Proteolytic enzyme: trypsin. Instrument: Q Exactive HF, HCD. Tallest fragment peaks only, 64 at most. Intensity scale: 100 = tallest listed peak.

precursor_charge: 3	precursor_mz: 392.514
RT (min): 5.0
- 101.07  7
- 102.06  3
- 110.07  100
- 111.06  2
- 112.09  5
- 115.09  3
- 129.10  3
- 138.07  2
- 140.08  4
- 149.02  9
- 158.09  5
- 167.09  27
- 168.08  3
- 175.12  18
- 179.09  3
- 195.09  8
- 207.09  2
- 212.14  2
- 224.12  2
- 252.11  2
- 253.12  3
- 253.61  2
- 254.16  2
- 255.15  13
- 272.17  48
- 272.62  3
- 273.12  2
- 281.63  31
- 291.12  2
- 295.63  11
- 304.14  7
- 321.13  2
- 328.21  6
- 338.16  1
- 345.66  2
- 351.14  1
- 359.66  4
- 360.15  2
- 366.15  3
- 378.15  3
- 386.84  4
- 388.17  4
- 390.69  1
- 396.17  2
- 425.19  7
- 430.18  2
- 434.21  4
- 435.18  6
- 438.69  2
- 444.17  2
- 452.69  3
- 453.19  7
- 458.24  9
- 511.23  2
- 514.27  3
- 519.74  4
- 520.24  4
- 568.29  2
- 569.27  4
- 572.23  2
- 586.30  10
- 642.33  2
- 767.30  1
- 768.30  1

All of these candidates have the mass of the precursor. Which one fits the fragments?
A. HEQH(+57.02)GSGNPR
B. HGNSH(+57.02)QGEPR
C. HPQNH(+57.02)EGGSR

B, sequence HGNSH(+57.02)QGEPR.

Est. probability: 85%
Assignments: 175.12 = y1, 272.17 = y2, 458.24 = y4, 586.30 = y5, 390.69 = y6²⁺, 434.21 = y7²⁺, 519.74 = y9²⁺, 195.09 = b2, 396.17 = b4, 295.63 = b5²⁺, 359.66 = b6²⁺, 388.17 = b7²⁺, 452.69 = b8²⁺, 158.09 = y1-NH3, 254.16 = y2-H2O, 255.15 = y2-NH3, 568.29 = y5-H2O, 569.27 = y5-NH3, 511.23 = y9-NH3²⁺, 291.12 = b3-H2O, 378.15 = b4-H2O, 572.23 = b5-H2O, 351.14 = b6-NH3²⁺, 444.17 = b8-NH3²⁺, 167.09 = a2, 386.84 = parent-NH3³⁺, 453.19 = GNSH(+57.02) internal, 101.07 = imm(Q), 102.06 = imm(E), 110.07 = imm(H), 112.09 = imm(R-NH3), 520.24 = y9²⁺ 13C